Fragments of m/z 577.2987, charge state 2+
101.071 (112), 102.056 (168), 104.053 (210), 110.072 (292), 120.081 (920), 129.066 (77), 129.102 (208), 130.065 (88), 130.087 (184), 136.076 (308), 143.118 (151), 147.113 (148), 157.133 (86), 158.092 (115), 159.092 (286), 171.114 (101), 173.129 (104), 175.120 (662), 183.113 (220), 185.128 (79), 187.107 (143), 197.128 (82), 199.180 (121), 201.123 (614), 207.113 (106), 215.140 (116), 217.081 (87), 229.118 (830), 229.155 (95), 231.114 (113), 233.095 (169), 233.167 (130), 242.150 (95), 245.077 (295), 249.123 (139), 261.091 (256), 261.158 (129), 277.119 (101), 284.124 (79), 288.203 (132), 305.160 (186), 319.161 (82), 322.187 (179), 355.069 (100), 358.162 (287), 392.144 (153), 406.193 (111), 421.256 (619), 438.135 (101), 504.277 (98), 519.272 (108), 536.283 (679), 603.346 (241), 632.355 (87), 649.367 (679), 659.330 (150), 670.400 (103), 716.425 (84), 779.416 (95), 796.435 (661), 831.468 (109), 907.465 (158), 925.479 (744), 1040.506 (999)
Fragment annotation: y1 175.120 | y2 322.187 | y3 421.256 | y4 536.283 | y5 649.367 | y6 796.435 | y7 925.479 | y8 1040.506 | b2 229.118 | b3 358.162 | y1-NH3 158.092 | y2-NH3 305.160 | y6-NH3 779.416 | y7-H2O 907.465 | a2 201.123 | int DE-CO 217.081 | int FI-CO 233.167 | int DE 245.077 | int EF-CO 249.123 | int FI 261.158 | int EF 277.119 | int DEF 392.144 | Imm-E 102.056 | Imm-F 120.081
Match: IDEFIDVFR [confident]
Modified residues: none; Elemental formula: C54H80N12O16; Error: +1.1 ppm; Cleavages seen: 8 of 8

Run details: The digest was prepared with trypsin. Spectra were acquired on Q Exactive.